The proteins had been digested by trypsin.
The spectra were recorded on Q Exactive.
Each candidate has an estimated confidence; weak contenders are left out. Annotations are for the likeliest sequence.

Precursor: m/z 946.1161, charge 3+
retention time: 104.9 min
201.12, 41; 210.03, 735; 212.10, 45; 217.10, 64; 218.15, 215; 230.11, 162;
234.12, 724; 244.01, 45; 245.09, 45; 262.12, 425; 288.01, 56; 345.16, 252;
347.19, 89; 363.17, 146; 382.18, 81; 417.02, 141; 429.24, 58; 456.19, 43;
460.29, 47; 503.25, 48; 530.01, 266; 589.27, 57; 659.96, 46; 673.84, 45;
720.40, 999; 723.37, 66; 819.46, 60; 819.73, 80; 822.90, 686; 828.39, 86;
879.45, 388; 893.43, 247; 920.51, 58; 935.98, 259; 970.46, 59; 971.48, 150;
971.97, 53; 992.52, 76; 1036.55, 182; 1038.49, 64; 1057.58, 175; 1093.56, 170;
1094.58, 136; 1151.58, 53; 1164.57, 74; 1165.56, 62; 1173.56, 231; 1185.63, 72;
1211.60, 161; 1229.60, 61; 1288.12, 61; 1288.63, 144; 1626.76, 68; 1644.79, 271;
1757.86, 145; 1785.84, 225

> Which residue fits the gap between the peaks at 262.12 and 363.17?
Measured gap 101.05 versus residue mass 101.05: a match to threonine (T).

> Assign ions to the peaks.
218.15 is y2; 347.19 is y3; 460.29 is y4; 720.40 is y6; 819.46 is y7; 920.51 is y8; 1057.58 is y9; 1185.63 is y11; 1644.79 is y15; 822.90 is y15++; 1757.86 is y16; 879.45 is y16++; 935.98 is y17++; 992.52 is y18++; 1093.56 is y20++; 1173.56 is y21++; 1288.12 is y23++; 262.12 is b2; 363.17 is b3; 201.12 is y2-NH3; 1626.76 is y15-H2O; 1164.57 is y21-H2O++; 245.09 is b2-NH3; 345.16 is b3-H2O; 234.12 is a2; 212.10 is int TQ-H2O; 230.11 is int TQ; 429.24 is int DSLL; 503.25 is int PYIE; 1288.63 is y23++ isotope

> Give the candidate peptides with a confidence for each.
NFTQC(+57.02)DSLLIGNQC(+57.02)GAHTVPYIEAK
Reliability: near certain, 99%

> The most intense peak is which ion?
The signal at m/z 720.40 is annotated y6: the last 6 residues (PYIEAK), charge 1+.

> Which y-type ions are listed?
y2, y3, y4, y6, y7, y8, y9, y11, y15, y16, y17, y18, y20, y21 and y23.

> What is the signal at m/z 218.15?
The peak at m/z 218.15 is assigned to y2, which represents the last 2 residues (AK), charge 1+.